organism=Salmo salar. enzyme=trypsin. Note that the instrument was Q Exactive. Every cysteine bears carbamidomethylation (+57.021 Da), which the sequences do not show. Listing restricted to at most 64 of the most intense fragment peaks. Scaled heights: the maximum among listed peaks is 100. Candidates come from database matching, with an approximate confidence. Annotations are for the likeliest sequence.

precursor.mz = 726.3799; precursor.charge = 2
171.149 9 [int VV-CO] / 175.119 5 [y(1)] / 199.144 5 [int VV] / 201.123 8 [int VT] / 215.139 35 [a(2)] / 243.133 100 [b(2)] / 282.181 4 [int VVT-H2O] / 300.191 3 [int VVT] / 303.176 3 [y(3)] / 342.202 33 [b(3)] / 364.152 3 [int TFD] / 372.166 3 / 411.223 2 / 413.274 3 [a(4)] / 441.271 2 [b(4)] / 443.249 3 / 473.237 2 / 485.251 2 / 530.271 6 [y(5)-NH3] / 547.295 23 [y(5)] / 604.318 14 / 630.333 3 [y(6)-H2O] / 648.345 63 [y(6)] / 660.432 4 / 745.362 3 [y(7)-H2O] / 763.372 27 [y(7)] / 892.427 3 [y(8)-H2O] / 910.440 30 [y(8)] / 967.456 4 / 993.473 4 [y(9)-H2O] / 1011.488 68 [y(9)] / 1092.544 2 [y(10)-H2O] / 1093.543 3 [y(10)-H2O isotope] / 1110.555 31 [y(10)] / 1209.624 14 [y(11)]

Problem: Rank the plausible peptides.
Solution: LEVVTFDTPFAGR - 99%